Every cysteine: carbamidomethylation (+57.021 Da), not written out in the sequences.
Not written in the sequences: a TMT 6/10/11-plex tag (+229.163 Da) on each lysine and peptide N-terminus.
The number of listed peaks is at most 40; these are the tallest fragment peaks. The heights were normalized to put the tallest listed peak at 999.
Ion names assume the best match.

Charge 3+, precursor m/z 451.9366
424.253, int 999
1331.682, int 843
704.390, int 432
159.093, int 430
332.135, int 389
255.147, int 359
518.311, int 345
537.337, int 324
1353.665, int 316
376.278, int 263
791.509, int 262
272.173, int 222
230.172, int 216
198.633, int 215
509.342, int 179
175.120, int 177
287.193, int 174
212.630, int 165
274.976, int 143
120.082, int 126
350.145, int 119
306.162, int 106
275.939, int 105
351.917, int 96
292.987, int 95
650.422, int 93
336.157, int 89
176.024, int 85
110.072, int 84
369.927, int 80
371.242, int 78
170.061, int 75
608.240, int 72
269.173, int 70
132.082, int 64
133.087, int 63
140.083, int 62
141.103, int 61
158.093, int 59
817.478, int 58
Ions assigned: {"175.120": "y1+", "272.173": "y2+", "371.242": "y3+", "518.311": "y4+", "704.390": "y5+", "817.478": "y6+", "287.193": "b1+", "424.253": "b2+", "212.630": "b2++", "537.337": "b3+", "269.173": "b3++", "650.422": "b4+", "158.093": "y1-NH3+", "255.147": "y2-NH3+", "509.342": "a3+", "110.072": "immonium H", "120.082": "immonium F", "159.093": "immonium W", "230.172": "whole tag"}
Top candidate: GHLLWFVPR
How sure: very strong, 99%
PTMs: only the fixed ones; Elemental formula: C64[13C]4H101N16[15N]O12; Calculated mass: 1352.7920 Da; Error: -3.0 ppm; Share of listed intensity explained: 56%; From protein: GFA family protein (H16_A3550, Q0K5W2); Residues: 36-44; Precursor neutral mass: 1352.788 Da; Residues whose order the peaks leave open: none

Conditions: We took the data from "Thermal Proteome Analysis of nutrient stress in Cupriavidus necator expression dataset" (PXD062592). Sample origin: Cupriavidus necator H16. The sample: strain: H16; material: cells. Protein cleavage by trypsin. Measurements were performed with Q Exactive as the instrument. Peaks come from MaxQuant's processed lists, in which most multiply charged fragments are given as 1+.